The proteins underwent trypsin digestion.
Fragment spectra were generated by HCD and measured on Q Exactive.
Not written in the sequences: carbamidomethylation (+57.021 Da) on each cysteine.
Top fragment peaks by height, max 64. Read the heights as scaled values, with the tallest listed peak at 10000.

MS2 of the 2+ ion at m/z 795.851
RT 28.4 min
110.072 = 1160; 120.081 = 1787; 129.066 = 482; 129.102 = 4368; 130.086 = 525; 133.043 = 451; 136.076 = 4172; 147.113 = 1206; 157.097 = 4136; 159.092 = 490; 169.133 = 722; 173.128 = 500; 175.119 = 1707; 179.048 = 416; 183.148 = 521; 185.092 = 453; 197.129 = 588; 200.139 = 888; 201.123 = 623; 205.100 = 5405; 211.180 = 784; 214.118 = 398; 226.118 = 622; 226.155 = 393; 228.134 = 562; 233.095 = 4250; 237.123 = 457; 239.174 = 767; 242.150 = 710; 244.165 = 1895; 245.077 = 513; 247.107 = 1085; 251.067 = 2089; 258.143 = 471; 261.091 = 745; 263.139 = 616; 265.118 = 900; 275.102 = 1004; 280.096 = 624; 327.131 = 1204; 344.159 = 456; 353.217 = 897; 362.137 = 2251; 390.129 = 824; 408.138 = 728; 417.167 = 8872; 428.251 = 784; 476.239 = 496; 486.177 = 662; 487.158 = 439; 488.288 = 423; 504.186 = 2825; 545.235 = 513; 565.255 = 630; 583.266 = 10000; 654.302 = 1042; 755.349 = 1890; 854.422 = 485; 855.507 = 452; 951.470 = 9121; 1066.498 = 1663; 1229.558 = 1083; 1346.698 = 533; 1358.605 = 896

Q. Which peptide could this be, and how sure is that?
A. TMEYDPVTGCYVR 99%

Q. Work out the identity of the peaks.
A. y8 (951.470), a2 (205.100), b2 (233.095), imm Y (136.076), b3 (362.137), y6 (755.349), y1 (175.119), y9 (1066.498), y10 (1229.558), y5 (654.302), y11 (1358.605), int EYD-H2O (390.129), int EYD (408.138), y8^2 (476.239), y7 (854.422), int VTG (258.143), imm C(cam) (133.043)